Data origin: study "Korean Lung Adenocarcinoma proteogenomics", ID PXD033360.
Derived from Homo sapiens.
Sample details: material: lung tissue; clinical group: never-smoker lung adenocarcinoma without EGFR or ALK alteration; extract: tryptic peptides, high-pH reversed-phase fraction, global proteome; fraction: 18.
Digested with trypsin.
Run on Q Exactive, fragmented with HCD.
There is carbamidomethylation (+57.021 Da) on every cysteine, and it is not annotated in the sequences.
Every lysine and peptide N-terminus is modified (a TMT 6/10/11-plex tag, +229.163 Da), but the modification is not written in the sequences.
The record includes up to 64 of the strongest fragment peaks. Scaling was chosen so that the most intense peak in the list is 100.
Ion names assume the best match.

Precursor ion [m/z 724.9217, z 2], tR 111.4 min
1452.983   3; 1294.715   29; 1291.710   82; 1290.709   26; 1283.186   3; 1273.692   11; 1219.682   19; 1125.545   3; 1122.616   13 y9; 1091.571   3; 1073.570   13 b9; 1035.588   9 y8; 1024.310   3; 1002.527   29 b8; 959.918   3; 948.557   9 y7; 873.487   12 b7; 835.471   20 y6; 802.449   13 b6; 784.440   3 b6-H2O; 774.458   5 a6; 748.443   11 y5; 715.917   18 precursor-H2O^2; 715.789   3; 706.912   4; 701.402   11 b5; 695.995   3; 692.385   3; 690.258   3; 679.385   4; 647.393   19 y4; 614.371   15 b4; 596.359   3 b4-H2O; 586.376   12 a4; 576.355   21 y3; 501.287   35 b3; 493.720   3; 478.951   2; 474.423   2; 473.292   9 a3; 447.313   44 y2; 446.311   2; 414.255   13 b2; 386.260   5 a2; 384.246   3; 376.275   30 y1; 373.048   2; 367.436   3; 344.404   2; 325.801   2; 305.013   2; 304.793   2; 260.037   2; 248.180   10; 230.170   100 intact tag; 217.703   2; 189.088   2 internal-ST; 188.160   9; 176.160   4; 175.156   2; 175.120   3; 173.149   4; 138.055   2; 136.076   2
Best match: PSSLSTAEAK
Posterior probability: 99%
Next best: none
Mods: only the fixed ones | Chemical formula: C57[13C]8H111N13[15N]2O21 | Calculated monoisotopic mass: 1447.8288 Da | Cleavages seen: 9 of 9 | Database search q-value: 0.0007 | Source protein: Mitotic interactor and substrate of PLK1 (MISP, Q8IVT2) | Residues: 447-456 | Taxon: Homo sapiens | Neutral mass: 1447.829 Da | Order taken from the database: none